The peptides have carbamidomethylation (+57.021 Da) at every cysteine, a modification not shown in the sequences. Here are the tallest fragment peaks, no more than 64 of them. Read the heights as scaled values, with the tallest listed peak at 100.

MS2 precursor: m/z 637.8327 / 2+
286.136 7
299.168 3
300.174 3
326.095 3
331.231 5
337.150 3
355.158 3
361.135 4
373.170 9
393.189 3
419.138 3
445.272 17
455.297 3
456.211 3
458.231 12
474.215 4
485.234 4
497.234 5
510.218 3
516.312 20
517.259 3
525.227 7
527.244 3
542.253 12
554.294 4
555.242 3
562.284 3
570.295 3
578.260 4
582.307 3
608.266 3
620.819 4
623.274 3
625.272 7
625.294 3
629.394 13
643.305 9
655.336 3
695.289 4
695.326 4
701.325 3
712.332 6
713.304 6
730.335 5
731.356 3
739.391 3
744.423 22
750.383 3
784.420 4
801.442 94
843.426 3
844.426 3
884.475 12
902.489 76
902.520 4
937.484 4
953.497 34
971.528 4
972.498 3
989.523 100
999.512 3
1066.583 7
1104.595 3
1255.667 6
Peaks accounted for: 331.231: y3, 445.272: y4, 516.312: y5, 629.394: y6, 744.423: y7, 801.442: y8, 902.489: y9, 989.523: y10, 286.136: b3, 373.170: b4, 474.215: b5, 784.420: y8-NH3, 884.475: y9-H2O, 972.498: y10-NH3, 355.158: b4-H2O, 456.211: b5-H2O, 299.168: int(LAN), 361.135: int(STGD)
Likeliest peptide: GDLSTGDLANAIK [99%]
Calculated mass: 1273.6514 Da
Error: -0.4 ppm
Precursor neutral mass: 1273.651 Da

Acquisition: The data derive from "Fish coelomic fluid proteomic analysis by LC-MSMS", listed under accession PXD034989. Proteins were subjected to digestion with trypsin. Mass spectrometer used: timsTOF Pro.